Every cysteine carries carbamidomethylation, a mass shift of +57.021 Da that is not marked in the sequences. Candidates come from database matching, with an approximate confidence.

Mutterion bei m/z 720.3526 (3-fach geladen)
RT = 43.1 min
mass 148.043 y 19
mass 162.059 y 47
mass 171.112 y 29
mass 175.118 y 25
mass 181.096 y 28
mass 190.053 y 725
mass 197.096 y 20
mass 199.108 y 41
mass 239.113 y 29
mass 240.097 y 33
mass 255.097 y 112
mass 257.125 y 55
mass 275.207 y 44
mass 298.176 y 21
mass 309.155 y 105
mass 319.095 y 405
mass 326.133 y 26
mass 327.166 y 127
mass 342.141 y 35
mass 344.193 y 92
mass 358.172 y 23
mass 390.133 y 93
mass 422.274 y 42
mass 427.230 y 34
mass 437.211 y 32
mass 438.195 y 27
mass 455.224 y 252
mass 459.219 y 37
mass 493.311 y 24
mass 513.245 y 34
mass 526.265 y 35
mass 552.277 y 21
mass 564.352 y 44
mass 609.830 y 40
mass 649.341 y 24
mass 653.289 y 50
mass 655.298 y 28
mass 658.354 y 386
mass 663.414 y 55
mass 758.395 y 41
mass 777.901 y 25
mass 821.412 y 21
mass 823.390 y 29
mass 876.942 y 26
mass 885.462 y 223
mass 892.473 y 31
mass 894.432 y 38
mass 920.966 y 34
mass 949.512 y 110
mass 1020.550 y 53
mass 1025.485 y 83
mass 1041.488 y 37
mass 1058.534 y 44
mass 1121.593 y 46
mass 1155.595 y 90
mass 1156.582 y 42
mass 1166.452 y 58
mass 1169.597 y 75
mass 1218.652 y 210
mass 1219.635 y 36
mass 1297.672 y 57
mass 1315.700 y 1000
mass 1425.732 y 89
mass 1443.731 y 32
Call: [Acetyl]-M[Oxidation]EAPTQQPPTAGNDVAAFKK (confident, 99%)
Elemental formula: C93H147N25O32S; Calculated mass: 2158.0365 Da; Error: -0.2 ppm; Intensity explained: 80%; Bond coverage: 15 of 19; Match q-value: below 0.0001; Protein: Uncharacterized protein (SMACR_02451, A0A8S8ZND1); Protein positions: 1-20; Organism: Sordaria macrospora; Neutral mass: 2158.036 Da
What each peak is:
m/z 1315.70: y13
m/z 190.05: b1
m/z 319.10: b2
m/z 658.35: y13++
m/z 455.22: internal PTQQ
m/z 885.46: y17++
m/z 1218.65: y12
m/z 327.17: internal PTQ
m/z 255.10: b2-CH4SO
m/z 949.51: y9
m/z 309.16: internal PTQ-H2O
m/z 390.13: b3
m/z 1425.73: y14-H2O
m/z 1297.67: y13-H2O
m/z 257.13: internal QQ
m/z 663.41: y6
m/z 1020.55: y10
m/z 162.06: a1
m/z 1121.59: y11
m/z 564.35: y5
m/z 275.21: y2
m/z 422.27: y3
m/z 199.11: internal PT
m/z 609.83: y12++
m/z 920.97: y18++
m/z 1443.73: y14
m/z 892.47: y8
m/z 171.11: internal VA
m/z 181.10: internal PT-H2O
m/z 876.94: y17-NH3++
m/z 326.13: b3-CH4SO
m/z 777.90: y15-NH3++
m/z 649.34: y13-H2O++
m/z 493.31: y4
m/z 358.17: internal TQQ
m/z 552.28: internal PTQQP

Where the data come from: Sample source (organism): Sordaria macrospora. Conditions of this sample: strain: R19027 (wild type); genotype: wild type; genome: PRJNA391581; material: mycelium; time: 7 days; medium: BMM liquid medium; method: trypsin digestion, pH 8. Protease: trypsin.